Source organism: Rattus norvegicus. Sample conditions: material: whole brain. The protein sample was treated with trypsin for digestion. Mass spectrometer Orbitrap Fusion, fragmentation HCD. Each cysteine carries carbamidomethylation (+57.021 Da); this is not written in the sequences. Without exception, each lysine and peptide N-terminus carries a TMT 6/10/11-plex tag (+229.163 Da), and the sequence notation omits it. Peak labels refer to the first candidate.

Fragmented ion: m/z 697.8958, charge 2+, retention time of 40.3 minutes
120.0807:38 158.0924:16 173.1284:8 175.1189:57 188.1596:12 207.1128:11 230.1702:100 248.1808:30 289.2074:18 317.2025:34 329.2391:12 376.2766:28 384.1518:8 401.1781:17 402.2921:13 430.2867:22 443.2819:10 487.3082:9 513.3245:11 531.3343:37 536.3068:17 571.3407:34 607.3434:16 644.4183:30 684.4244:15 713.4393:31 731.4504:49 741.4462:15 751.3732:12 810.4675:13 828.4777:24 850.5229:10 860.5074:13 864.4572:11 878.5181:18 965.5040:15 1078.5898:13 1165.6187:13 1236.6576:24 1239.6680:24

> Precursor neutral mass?
First m/z − 1.00728, then × 2: 1393.777 Da.

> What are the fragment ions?
y1 175.1189, y6 751.3732, y7 864.4572, y8 965.5040, y9 1078.5898, b1 317.2025, b2 430.2867, b3 531.3343, b4 644.4183, b5 731.4504, b6 878.5181, y1-NH3 158.0924, y3-NH3 401.1781, b3-H2O 513.3245, b5-H2O 713.4393, b6-H2O 860.5074, a1 289.2074, a2 402.2921, a6 850.5229, immonium F 120.0807, tag ion 230.1702

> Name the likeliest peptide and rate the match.
SLTLSFVNER [99%]